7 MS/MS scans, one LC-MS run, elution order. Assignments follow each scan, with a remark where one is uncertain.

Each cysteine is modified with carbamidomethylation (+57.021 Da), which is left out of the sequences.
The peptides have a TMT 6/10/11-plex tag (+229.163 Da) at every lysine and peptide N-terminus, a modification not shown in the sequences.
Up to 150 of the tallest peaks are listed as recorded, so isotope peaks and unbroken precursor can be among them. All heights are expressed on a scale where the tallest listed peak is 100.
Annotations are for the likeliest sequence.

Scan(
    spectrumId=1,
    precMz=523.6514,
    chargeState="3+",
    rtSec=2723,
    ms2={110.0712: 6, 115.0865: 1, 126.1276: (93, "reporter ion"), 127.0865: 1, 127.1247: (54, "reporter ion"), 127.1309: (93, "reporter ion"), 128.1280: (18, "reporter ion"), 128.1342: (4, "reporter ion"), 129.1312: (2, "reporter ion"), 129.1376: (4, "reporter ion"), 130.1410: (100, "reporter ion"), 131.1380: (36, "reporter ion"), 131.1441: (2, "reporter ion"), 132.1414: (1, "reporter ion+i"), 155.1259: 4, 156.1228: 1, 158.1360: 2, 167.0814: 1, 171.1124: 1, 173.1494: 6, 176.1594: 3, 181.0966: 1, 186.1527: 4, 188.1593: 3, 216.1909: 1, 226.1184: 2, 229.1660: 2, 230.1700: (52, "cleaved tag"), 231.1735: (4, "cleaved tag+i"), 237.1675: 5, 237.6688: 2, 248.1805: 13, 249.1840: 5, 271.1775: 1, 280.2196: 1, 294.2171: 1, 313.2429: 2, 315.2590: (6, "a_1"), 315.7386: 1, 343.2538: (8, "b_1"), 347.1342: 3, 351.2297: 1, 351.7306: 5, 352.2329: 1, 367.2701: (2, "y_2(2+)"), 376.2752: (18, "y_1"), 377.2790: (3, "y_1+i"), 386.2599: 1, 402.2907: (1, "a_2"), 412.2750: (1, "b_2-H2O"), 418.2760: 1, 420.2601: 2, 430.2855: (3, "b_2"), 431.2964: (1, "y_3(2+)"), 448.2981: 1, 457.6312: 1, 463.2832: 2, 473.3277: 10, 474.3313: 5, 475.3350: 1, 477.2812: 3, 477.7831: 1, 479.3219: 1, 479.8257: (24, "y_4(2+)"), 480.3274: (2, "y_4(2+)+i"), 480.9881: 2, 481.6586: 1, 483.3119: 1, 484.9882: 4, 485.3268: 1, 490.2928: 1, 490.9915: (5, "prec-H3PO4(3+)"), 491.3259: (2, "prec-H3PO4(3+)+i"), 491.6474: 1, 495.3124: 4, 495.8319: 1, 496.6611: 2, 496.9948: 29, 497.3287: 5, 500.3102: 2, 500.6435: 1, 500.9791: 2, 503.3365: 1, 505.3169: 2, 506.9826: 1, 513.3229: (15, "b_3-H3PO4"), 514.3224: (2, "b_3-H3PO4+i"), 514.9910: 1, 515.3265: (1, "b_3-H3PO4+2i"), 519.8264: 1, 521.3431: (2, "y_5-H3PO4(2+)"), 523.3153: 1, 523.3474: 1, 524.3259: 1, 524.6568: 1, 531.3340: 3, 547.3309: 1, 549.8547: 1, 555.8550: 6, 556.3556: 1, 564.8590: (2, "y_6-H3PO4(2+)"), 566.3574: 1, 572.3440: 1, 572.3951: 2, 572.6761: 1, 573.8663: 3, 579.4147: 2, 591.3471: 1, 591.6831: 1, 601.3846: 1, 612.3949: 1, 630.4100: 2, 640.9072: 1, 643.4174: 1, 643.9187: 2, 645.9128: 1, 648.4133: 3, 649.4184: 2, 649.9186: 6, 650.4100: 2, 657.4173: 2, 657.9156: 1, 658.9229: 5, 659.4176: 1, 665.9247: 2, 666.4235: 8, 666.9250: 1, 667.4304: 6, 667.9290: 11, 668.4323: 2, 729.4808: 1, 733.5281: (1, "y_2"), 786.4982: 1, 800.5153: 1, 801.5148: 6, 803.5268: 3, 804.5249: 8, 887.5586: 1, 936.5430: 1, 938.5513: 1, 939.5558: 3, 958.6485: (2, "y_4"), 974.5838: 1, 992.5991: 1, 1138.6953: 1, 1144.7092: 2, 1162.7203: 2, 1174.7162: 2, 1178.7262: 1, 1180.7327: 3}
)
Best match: LST(ph)PQKK
Probability correct: 99%
Mods: phosphorylation on T3
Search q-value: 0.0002
Precursor neutral mass: 1567.932 Da

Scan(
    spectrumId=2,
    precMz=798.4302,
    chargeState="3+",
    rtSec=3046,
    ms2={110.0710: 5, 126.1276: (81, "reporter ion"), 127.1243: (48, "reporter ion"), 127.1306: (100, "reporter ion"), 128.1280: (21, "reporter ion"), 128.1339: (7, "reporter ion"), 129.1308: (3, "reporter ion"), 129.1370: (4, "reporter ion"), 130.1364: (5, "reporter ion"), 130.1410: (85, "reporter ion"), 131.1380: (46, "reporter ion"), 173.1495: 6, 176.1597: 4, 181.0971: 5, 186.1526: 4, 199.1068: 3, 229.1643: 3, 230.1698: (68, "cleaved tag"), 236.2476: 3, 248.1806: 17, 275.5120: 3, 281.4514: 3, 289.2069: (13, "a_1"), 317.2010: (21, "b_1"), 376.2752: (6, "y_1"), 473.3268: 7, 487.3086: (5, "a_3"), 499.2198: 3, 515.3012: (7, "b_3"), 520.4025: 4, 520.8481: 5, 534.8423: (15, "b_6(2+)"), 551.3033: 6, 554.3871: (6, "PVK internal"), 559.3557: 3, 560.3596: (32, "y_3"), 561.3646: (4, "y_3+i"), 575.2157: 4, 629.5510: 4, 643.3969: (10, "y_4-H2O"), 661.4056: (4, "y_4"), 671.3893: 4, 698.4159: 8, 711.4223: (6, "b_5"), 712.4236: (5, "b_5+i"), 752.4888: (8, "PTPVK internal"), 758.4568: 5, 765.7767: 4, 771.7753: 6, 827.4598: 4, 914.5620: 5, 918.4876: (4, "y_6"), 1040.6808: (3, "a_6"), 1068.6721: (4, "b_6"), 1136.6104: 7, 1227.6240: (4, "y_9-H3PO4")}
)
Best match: SPTPVKPT(ph)EPCTPSK
Probability correct: 60%
Next best: SPTPVKPTEPCT(ph)PSK [35%]
Positional isomers that this scan does not fully resolve.
From protein: BCL-6 corepressor-like protein 1 (BCORL1, Q5H9F3)
Precursor neutral mass: 2392.269 Da

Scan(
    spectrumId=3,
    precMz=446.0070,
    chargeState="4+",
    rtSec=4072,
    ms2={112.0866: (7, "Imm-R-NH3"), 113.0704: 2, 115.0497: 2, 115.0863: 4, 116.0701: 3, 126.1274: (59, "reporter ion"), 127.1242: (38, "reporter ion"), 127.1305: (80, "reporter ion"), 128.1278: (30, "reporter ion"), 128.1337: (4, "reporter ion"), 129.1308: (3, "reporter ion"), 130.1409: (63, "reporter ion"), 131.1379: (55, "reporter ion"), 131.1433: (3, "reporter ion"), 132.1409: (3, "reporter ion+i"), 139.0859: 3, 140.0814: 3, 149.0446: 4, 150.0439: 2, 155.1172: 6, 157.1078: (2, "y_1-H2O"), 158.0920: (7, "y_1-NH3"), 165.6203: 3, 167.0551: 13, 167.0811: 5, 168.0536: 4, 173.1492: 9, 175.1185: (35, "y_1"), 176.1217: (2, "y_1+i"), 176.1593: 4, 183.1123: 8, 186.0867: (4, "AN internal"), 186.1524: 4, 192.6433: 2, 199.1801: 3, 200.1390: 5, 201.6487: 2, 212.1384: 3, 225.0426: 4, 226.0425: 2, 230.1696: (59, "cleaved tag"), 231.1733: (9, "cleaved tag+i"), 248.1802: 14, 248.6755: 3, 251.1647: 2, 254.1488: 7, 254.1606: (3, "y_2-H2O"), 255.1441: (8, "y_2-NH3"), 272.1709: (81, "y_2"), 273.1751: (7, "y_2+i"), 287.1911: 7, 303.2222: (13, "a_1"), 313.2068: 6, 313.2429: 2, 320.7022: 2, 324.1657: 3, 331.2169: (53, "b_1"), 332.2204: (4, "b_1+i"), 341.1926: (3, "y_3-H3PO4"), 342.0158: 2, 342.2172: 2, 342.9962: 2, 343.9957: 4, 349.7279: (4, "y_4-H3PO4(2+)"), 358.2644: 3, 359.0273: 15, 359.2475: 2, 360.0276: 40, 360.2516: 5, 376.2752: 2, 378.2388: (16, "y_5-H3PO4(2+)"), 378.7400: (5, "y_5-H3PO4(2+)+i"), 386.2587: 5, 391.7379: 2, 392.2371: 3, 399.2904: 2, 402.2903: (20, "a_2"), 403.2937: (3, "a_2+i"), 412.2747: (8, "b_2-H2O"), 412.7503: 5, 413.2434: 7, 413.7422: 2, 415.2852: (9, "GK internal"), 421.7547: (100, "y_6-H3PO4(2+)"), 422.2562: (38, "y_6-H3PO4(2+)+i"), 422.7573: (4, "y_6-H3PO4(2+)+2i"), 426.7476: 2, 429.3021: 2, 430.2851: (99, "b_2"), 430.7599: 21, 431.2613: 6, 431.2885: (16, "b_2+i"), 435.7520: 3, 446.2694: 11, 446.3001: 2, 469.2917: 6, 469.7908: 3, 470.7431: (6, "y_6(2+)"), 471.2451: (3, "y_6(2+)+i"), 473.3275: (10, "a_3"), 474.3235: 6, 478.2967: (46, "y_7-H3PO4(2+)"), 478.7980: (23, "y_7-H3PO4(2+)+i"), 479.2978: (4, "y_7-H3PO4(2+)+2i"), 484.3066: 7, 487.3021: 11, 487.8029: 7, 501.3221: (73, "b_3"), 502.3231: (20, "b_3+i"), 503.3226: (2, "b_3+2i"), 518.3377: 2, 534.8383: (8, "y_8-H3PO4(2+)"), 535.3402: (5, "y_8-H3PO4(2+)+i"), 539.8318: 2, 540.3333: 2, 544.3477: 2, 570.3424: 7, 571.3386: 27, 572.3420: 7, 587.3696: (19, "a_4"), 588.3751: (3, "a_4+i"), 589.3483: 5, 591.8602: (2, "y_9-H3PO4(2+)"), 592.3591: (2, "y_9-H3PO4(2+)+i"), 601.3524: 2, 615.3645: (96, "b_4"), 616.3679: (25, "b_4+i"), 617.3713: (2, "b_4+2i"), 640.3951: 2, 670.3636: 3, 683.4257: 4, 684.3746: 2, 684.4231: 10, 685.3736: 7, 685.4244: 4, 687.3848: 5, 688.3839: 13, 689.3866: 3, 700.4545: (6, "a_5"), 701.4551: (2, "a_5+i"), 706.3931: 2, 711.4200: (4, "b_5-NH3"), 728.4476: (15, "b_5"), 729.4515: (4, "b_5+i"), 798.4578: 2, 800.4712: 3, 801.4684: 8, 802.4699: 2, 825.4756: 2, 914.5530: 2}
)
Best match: TVANLLSGKS(ph)PR
Probability correct: 99%
Mods: phosphorylation on S10
From protein: Treacle protein (TCOF1, Q13428)
Precursor neutral mass: 1779.999 Da

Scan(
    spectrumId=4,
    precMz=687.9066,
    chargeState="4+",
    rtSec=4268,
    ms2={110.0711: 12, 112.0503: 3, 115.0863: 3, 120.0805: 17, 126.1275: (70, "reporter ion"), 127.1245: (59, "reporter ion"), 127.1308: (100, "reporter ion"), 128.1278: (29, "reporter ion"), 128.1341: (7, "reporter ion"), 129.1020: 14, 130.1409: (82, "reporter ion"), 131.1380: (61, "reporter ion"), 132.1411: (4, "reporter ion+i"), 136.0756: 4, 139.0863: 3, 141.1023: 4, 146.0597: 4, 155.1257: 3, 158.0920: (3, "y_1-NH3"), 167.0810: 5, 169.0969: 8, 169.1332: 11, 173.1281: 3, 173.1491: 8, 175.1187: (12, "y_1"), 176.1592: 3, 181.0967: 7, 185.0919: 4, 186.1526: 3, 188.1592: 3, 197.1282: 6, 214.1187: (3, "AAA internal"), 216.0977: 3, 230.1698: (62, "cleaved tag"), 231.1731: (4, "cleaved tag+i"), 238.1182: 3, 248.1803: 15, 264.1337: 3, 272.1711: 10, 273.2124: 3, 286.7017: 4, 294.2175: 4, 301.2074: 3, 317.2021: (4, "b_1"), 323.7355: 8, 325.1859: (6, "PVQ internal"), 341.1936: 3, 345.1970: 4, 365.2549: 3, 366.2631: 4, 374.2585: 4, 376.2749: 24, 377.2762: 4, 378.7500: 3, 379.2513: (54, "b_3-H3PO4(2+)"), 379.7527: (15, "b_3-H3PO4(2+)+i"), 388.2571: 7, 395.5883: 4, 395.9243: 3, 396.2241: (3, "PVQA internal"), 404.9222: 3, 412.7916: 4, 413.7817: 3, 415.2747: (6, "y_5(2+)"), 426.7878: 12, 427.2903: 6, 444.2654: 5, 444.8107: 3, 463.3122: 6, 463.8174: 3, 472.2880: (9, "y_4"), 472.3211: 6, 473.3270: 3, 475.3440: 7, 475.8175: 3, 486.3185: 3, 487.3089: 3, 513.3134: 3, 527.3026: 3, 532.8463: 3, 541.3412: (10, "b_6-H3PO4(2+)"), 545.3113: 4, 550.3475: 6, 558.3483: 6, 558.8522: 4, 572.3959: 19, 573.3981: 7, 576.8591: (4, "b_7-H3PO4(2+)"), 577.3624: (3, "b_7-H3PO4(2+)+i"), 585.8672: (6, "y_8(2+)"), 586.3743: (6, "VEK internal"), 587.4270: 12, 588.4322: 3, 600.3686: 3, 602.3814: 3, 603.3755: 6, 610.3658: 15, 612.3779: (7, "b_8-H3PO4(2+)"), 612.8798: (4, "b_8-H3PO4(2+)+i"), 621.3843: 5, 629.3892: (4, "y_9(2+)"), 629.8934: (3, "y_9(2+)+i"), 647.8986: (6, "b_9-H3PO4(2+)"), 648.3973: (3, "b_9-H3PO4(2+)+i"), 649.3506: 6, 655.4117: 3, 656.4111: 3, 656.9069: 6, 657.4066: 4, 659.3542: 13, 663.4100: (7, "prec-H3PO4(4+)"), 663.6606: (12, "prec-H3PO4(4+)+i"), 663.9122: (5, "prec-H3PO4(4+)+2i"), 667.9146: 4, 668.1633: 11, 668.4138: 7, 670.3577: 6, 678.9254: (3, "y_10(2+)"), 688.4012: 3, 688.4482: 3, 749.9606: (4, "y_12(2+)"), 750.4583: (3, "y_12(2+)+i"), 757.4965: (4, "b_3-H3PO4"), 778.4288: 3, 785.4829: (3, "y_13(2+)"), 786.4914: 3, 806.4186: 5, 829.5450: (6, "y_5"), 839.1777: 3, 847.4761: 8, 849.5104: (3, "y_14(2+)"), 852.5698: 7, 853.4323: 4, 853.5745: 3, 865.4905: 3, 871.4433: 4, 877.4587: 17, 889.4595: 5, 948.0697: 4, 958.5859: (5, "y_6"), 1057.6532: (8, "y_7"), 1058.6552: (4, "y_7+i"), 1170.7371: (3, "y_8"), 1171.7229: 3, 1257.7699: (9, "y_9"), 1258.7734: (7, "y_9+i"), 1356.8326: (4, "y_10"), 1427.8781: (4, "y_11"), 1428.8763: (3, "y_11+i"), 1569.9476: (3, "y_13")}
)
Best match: SKT(ph)PVQAAAVSIVEKPVTR
Probability correct: 98%
Mods: phosphorylation on T3
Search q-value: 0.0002
From protein: Msx2-interacting protein (SPEN, Q96T58)
Precursor neutral mass: 2747.597 Da

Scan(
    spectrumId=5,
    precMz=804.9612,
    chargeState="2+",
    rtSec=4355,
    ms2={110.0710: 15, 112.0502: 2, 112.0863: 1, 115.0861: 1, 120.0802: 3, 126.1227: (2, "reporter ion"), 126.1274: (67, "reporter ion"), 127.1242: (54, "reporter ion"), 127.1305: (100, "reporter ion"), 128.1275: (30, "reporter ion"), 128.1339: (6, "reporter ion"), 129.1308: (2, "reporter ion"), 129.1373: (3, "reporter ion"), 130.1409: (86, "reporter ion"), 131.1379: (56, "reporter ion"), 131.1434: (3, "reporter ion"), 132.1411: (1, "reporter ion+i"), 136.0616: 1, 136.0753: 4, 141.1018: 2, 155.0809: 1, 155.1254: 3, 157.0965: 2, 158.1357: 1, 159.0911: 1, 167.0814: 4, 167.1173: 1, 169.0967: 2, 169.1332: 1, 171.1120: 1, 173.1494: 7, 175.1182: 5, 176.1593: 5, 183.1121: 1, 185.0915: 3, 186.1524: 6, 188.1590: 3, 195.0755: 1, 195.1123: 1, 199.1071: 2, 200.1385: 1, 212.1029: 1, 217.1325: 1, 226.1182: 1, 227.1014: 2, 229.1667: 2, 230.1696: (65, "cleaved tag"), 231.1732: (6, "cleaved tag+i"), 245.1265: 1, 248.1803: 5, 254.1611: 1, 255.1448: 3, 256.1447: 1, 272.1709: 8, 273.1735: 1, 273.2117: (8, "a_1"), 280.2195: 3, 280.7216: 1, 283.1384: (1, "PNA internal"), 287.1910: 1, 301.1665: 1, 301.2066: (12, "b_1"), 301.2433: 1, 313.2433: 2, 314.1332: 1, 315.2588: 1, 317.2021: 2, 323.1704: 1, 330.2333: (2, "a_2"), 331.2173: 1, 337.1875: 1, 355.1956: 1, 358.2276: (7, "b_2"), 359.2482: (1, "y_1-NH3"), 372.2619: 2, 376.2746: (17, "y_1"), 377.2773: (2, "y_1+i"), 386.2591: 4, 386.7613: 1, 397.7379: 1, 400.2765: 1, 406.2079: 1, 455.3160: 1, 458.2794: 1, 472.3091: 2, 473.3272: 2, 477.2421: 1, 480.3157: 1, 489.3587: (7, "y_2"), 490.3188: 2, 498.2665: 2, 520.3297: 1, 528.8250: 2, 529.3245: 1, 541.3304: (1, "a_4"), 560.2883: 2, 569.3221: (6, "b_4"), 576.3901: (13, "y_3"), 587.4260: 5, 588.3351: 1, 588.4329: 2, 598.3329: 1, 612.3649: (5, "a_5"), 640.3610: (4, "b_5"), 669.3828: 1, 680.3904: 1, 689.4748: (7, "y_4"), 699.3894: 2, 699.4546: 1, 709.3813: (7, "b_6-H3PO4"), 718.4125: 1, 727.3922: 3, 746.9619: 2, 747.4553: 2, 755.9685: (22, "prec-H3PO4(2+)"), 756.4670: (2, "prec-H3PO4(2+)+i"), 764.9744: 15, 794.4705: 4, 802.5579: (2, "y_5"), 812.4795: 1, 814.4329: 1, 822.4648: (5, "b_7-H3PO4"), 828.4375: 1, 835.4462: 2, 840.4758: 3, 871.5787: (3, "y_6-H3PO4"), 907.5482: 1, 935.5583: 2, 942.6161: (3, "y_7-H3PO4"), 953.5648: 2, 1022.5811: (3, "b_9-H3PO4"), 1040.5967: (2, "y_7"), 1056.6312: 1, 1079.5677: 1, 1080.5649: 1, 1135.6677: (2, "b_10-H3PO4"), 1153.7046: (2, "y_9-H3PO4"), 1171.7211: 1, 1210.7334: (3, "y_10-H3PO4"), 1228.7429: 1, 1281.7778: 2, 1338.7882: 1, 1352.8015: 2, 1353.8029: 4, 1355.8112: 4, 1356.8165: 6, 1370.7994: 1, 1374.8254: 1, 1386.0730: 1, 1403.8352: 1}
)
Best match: AGPNAS(ph)IISLK
Probability correct: 99%
Mods: phosphorylation on S6
From protein: RNA cytidine acetyltransferase (NAT10, Q9H0A0)
Precursor neutral mass: 1607.908 Da

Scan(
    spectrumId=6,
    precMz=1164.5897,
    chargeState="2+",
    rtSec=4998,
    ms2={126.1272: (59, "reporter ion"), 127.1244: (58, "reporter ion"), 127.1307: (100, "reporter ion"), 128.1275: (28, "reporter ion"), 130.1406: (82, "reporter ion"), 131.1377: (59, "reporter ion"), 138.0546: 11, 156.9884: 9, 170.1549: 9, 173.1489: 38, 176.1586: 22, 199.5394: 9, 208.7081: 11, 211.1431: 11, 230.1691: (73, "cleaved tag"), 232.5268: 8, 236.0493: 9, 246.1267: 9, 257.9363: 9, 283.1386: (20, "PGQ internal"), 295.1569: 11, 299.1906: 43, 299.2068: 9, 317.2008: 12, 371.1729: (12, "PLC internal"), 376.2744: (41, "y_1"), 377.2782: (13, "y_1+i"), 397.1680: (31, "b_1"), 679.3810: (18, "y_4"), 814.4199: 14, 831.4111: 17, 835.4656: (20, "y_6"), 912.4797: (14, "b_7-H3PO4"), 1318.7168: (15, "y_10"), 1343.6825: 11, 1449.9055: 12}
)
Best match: S(ph)PGQMTVPLCIGVSTDK
Probability correct: 85%
Mods: phosphorylation on S1
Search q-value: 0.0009
From protein: Holliday junction recognition protein (HJURP, Q8NCD3)
Precursor neutral mass: 2327.165 Da

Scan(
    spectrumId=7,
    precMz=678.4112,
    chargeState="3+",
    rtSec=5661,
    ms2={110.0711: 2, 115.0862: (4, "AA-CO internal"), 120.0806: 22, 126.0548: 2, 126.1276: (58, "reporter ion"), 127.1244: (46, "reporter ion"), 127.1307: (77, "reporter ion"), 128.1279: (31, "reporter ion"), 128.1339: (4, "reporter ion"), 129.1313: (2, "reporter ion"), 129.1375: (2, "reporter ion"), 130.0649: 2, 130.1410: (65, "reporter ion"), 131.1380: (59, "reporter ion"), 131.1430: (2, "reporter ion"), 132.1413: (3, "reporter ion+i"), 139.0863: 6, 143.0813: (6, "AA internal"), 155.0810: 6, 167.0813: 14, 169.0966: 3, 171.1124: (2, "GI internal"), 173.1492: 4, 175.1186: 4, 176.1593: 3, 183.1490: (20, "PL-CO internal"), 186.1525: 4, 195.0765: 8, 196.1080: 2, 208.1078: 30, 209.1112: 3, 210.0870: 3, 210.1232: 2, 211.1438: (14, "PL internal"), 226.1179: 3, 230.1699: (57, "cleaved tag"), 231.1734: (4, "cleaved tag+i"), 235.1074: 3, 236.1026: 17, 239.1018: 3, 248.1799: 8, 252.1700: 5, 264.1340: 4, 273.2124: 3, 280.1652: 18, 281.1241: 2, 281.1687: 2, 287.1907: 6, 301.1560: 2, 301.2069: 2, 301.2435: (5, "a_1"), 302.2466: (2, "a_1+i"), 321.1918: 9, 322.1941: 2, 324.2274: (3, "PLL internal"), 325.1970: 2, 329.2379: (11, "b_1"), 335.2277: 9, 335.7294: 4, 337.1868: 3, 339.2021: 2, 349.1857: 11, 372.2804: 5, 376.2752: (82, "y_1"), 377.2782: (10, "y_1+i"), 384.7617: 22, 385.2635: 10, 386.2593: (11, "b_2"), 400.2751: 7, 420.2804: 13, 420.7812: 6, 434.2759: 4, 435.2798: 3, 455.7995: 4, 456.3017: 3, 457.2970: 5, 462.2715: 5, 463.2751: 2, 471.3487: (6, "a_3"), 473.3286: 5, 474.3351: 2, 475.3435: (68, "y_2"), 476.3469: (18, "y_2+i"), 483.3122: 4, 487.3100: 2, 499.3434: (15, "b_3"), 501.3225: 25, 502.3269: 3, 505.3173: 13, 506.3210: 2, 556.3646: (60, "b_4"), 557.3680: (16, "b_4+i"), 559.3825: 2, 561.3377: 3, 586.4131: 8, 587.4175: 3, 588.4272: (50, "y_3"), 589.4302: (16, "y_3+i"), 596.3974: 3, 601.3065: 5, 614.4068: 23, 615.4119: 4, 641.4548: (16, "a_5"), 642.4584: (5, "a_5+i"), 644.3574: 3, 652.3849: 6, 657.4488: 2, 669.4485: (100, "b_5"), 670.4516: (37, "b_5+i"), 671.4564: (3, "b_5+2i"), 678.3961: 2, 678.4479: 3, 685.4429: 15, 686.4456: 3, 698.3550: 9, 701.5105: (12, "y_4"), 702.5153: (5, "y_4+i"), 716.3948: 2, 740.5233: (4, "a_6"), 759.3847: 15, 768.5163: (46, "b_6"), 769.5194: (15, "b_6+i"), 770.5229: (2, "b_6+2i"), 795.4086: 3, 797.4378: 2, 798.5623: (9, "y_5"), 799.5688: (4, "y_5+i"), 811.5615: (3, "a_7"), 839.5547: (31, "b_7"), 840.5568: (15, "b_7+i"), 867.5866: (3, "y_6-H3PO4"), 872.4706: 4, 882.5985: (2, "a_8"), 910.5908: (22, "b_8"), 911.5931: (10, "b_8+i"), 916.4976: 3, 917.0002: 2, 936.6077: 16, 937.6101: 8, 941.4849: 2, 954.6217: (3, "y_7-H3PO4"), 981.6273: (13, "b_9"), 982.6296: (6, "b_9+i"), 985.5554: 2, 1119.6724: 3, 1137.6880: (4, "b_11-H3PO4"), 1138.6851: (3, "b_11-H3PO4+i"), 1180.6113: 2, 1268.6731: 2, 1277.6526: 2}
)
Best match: VGIGLVAAASS(ph)PLLVK
Probability correct: 80%
Next best: VGIGLVAAAS(ph)SPLLVK [15%]
Positional isomers that this scan does not fully resolve.
From protein: Ski-like protein (SKIL, P12757)
Precursor neutral mass: 2032.212 Da

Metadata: The sample was sourced from Homo sapiens. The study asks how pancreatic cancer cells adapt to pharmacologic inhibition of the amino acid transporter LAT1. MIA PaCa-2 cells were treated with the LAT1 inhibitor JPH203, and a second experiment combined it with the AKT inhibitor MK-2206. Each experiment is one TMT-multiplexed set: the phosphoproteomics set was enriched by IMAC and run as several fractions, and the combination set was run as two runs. enzyme=trypsin. Acquisition instrument: Q Exactive.